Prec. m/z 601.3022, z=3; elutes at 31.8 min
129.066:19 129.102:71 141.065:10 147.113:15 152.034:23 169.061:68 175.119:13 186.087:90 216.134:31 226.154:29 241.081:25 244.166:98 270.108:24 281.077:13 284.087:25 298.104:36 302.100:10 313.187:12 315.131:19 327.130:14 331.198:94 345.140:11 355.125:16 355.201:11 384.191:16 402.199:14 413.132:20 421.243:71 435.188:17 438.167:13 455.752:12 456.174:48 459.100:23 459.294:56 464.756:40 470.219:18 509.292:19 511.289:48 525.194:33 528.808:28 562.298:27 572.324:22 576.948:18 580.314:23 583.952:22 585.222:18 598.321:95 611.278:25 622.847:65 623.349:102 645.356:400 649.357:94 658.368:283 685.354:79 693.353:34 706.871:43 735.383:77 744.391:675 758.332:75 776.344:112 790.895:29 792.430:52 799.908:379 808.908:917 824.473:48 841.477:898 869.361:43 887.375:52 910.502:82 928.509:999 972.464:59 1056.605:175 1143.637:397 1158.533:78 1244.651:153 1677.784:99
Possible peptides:
1. GQEGDATSKSPVGEKSPK, probability 99%
Mods: none
Formula: C74H124N22O30
Theoretical neutral mass: 1800.8854 Da
Error: -0.3 ppm
Explained intensity: 81%
Bond coverage: 13 of 17
From protein: Periaxin (Prx, O55103)
Location: 1322-1339
Species: Mus musculus
Order not shown by the fragments: G1-Q2, G4-D5, P11-V12, G13-E14
Ions assigned:
  129.102 y1-H2O
  147.113 y1
  169.061 b2-NH3
  186.087 b2
  216.134 int(SK)
  226.154 y2-H2O
  244.166 y2
  284.087 int(EGD-H2O)
  298.104 b3-NH3
  302.100 int(EGD)
  313.187 y3-H2O
  315.131 b3
  331.198 y3
  345.140 int(GDAT)
  355.125 b4-NH3
  402.199 int(GEKS)
  421.243 y8^2+
  455.752 y9-H2O^2+
  459.294 y4
  464.756 y9^2+
  511.289 int(PVGEK)
  528.808 y10^2+
  572.324 y11^2+
  598.321 int(PVGEKS)
  622.847 y12^2+
  645.356 y6
  649.357 y13-H2O^2+
  658.368 y13^2+
  706.871 y14-H2O^2+
  735.383 y15-H2O^2+
  744.391 y15^2+
  799.908 y16-H2O^2+
  808.908 y16^2+
  841.477 y8
  910.502 y9-H2O
  928.509 y9
  1056.605 y10
  1143.637 y11

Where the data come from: Sample species: Mus musculus. Digestion protease: trypsin. Data were collected on Q Exactive.